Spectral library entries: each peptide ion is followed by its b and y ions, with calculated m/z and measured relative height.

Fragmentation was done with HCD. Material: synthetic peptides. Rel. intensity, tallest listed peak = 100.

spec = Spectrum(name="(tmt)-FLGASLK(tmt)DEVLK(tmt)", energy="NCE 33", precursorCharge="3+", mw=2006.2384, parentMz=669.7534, msms=[(376.276, 40, "y1"), (377.239, 40, "b1"), (489.360, 20, "y2"), (490.323, 20, "b2"), (645.895, 100, "b8++"), (710.416, 40, "b9++"), (717.471, 60, "y4"), (759.469, 60, "y10++"), (759.950, 80, "b10++"), (816.011, 60, "y11++"), (816.492, 60, "b11++")])

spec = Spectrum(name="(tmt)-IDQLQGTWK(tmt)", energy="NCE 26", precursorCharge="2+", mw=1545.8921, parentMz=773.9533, msms=[(343.254, 38, "b1"), (376.276, 41, "y1"), (458.281, 100, "b2"), (562.355, 28, "y2"), (586.340, 31, "b3"), (663.403, 12, "y3"), (699.424, 38, "b4"), (720.424, 47, "y4"), (827.482, 34, "b5"), (848.483, 42, "y5"), (884.504, 12, "b6"), (961.567, 20, "y6"), (985.552, 18, "b7"), (1089.625, 67, "y7"), (1171.631, 15, "b8"), (1204.652, 45, "y8")])

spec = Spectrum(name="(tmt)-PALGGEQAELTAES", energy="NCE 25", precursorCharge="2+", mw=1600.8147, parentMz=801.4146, msms=[(235.092, 18, "y2"), (306.130, 16, "y3"), (398.260, 16, "b2"), (407.177, 26, "y4"), (511.344, 24, "b3"), (520.261, 13, "y5"), (568.366, 11, "b4"), (754.430, 32, "b6"), (882.488, 53, "b7"), (953.525, 63, "b8"), (1082.568, 100, "b9"), (1195.652, 71, "b10"), (1296.700, 26, "b11")])

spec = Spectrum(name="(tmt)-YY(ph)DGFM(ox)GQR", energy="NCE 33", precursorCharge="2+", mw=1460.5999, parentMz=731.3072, msms=[(175.119, 46, "y1"), (303.178, 7, "y2"), (360.199, 24, "y3"), (393.234, 16, "b1"), (507.234, 4, "y4"), (636.263, 7, "b2"), (654.303, 5, "y5"), (711.324, 50, "y6"), (751.290, 100, "b3"), (808.312, 15, "b4"), (826.351, 3, "y7"), (955.380, 27, "b5"), (1069.381, 3, "y8"), (1102.415, 6, "b6"), (1159.437, 3, "b7"), (1287.495, 7, "b8")])

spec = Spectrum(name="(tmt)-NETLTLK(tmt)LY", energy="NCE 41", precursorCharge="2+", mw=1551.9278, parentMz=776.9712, msms=[(344.213, 55, "b1"), (473.256, 83, "b2"), (574.303, 100, "b3"), (629.892, 40, "b7++"), (652.423, 44, "y3"), (686.434, 10, "b8++"), (687.387, 74, "b4"), (765.507, 27, "y4"), (788.435, 87, "b5"), (866.555, 29, "y5"), (901.519, 36, "b6"), (979.639, 11, "y6"), (1080.687, 8, "y7"), (1209.729, 5, "y8")])

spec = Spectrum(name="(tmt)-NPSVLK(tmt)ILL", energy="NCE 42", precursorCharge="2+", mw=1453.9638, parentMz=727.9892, msms=[(245.186, 2, "y2"), (344.213, 100, "b1"), (441.266, 7, "b2"), (528.298, 21, "b3"), (549.358, 59, "b6++"), (605.900, 22, "b7++"), (627.366, 29, "b4"), (662.442, 11, "b8++"), (715.528, 18, "y4"), (740.450, 24, "b5"), (828.612, 14, "y5"), (927.680, 6, "y6"), (1014.712, 4, "y7"), (1111.765, 22, "y8")])

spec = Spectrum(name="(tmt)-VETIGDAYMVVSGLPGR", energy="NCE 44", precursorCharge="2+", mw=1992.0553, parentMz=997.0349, msms=[(175.119, 56, "y1"), (329.193, 63, "y3"), (329.239, 67, "b1"), (458.281, 100, "b2"), (499.299, 16, "y5"), (559.329, 56, "b3"), (586.331, 16, "y6"), (672.413, 22, "b4"), (685.399, 10, "y7"), (784.468, 11, "y8"), (844.461, 88, "b6"), (915.498, 67, "b7"), (1078.562, 52, "b8"), (1149.609, 55, "y11"), (1209.602, 22, "b9")])

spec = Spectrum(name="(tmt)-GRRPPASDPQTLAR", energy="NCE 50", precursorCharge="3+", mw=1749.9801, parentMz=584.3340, msms=[(175.119, 76, "y1"), (222.150, 2, "b2++"), (246.156, 10, "y2"), (287.192, 7, "b1"), (300.201, 2, "b3++"), (343.203, 2, "y6++"), (359.240, 6, "y3"), (397.253, 4, "b5++"), (443.293, 9, "b2"), (460.288, 9, "y4"), (476.288, 10, "b7++"), (533.801, 54, "b8++"), (582.328, 8, "b9++"), (588.346, 6, "y5"), (599.394, 2, "b3"), (646.357, 4, "b10++"), (685.399, 100, "y6"), (800.426, 2, "y7"), (958.495, 3, "y9"), (1055.548, 4, "y10"), (1152.601, 3, "y11")])

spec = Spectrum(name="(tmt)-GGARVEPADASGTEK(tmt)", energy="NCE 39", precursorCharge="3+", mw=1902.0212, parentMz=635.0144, msms=[(286.179, 19, "b4++"), (287.192, 3, "b1"), (332.197, 1, "y4++"), (335.714, 4, "b5++"), (344.213, 3, "b2"), (376.276, 31, "y1"), (400.235, 50, "b6++"), (415.250, 4, "b3"), (448.761, 2, "b7++"), (484.280, 6, "b8++"), (505.318, 16, "y2"), (541.793, 100, "b9++"), (552.790, 2, "y9++"), (571.351, 2, "b4"), (577.312, 6, "b10++"), (606.366, 9, "y3"), (620.828, 4, "b11++"), (649.339, 6, "b12++"), (663.387, 21, "y4"), (699.862, 3, "b13++"), (750.419, 17, "y5"), (764.384, 3, "b14++"), (799.462, 5, "b6"), (821.457, 37, "y6"), (936.484, 6, "y7"), (1007.521, 2, "y8"), (1082.579, 7, "b9"), (1104.573, 10, "y9"), (1153.616, 1, "b10")])

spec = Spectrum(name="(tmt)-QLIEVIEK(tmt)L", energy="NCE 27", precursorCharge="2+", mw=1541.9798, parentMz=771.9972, msms=[(358.229, 58, "b1"), (471.313, 43, "b2"), (489.360, 35, "y2"), (584.397, 46, "b3"), (618.402, 27, "y3"), (706.450, 100, "b8++"), (713.440, 33, "b4"), (731.486, 40, "y4"), (812.508, 32, "b5"), (830.555, 32, "y5"), (925.592, 12, "b6"), (959.597, 44, "y6"), (1054.635, 19, "b7"), (1072.682, 34, "y7"), (1185.766, 35, "y8")])

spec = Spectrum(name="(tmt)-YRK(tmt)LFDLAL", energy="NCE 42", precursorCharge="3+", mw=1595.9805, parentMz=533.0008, msms=[(132.102, 35, "y1"), (203.139, 14, "y2"), (275.171, 3, "b2++"), (393.234, 5, "b1"), (510.342, 3, "b4++"), (549.335, 3, "b2"), (583.876, 8, "b5++"), (641.390, 100, "b6++"), (697.932, 8, "b7++"), (733.450, 5, "b8++")])

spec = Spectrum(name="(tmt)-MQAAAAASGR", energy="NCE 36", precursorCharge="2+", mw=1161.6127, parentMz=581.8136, msms=[(175.119, 89, "y1"), (232.140, 13, "y2"), (319.172, 11, "y3"), (361.211, 98, "b1"), (390.210, 17, "y4"), (461.247, 17, "y5"), (489.269, 70, "b2"), (532.284, 28, "y6"), (560.306, 59, "b3"), (603.321, 53, "y7"), (631.344, 77, "b4"), (674.358, 73, "y8"), (702.381, 100, "b5"), (773.418, 94, "b6"), (802.417, 98, "y9"), (844.455, 54, "b7"), (931.487, 22, "b8")])

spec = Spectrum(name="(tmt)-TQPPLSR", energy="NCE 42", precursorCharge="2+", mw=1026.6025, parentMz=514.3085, msms=[(175.119, 71, "y1"), (262.151, 9, "y2"), (331.218, 26, "b1"), (459.276, 100, "b2"), (472.288, 7, "y4"), (569.341, 34, "y5"), (697.399, 6, "y6"), (766.466, 8, "b5")])